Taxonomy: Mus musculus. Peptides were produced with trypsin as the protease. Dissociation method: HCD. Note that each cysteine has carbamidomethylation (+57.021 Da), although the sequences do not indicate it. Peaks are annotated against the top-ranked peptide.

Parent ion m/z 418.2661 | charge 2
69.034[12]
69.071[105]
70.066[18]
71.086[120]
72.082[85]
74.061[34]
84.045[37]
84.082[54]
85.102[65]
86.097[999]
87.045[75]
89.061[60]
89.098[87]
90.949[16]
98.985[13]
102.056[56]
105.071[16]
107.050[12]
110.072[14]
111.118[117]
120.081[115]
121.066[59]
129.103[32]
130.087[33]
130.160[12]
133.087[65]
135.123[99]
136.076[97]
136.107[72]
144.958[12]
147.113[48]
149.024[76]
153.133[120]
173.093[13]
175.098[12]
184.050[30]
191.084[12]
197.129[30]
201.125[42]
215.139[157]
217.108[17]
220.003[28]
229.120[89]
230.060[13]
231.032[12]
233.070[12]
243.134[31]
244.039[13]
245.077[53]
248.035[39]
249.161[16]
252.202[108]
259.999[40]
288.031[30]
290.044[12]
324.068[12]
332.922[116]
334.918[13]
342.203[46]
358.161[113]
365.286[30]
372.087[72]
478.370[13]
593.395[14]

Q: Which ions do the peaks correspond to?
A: 72.082 = immonium V | 84.045 = immonium E-H2O | 86.097 = immonium L/I | 102.056 = immonium E | 135.123 = y1-H2O | 136.107 = y1-NH3 | 153.133 = y1 | 201.125 = int(DL-CO) | 215.139 = a2 | 229.120 = int(DL) | 243.134 = b2 | 245.077 = int(ED) | 252.202 = y2 | 342.203 = int(DLI) | 358.161 = b3 | 365.286 = y3 | 478.370 = y4 | 593.395 = y5

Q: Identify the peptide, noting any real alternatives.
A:
1. LEDLIVK(+6)	almost certain

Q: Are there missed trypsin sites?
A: Zero missed sites.

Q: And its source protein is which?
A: Acetyl-CoA acetyltransferase, mitochondrial (Acat1, Q8QZT1), residues 172 to 178.